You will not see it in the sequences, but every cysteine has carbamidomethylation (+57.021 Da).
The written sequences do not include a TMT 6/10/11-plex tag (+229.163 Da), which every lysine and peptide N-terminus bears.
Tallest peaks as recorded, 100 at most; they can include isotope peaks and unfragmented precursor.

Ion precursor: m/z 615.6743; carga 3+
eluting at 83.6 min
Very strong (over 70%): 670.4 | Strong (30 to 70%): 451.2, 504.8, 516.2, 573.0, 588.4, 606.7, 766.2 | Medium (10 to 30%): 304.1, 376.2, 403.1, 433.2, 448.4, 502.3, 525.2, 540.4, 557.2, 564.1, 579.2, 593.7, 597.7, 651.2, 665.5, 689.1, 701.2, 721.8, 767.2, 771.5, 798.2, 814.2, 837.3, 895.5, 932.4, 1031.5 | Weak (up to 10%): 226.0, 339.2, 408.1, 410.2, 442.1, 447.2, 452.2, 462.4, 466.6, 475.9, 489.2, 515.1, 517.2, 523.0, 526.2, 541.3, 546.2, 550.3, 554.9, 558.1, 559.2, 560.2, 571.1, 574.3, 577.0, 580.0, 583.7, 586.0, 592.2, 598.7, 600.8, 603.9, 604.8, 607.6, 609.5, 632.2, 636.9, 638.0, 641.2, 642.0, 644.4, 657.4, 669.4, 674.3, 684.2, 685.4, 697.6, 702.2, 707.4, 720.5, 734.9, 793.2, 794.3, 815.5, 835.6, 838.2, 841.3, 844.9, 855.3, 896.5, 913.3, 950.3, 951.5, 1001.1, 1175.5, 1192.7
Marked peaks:
304.1	y2 +ER
451.2	y3 +F
226.0	y3^2
564.1	y4 +L
651.2	y5 +S
766.2	y6 +D
837.3	y7 +A
950.3	y8 +L
475.9	y8^2
1175.5	y10 +PQ
588.4	y10^2
557.2	b3 +NVN
670.4	b4 +I
895.5	b6 +PQ
448.4	b6^2
504.8	b7^2 +L
597.7	b9^2 +AD
771.5	b12^2 +SLF
433.2	y3-H2O
689.1	b11-H2O^2
452.2	y3 iso1
558.1	b3 iso1
767.2	y6 iso1
838.2	y7 iso1
896.5	b6 iso1
951.5	y8 iso1
Proposed peptide: NVNIPQLADSLFER
Reliability: near certain, 99%
Runners-up: none close
Modified residues: only the fixed ones; Share of listed intensity explained: 45%; Backbone bonds with an ion: 9 of 13; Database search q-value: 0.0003; Protein's organism: Homo sapiens; Precursor neutral mass: 1844.001 Da

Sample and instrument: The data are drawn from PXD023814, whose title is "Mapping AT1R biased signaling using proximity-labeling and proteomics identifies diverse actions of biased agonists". Species of origin: Homo sapiens. Conditions of this sample: material: cells (streptavidin-enriched proximity-labeled proteins); genotype: doxycycline-inducible AT1R-APEX overexpression; extract: biotin-streptavidin enrichment; method: TMT multiplexed labeling, Orbitrap. Proteins were subjected to digestion with trypsin. MS2 fragmentation method: CID. Fragment masses are of low resolution, good to about 0.5 m/z.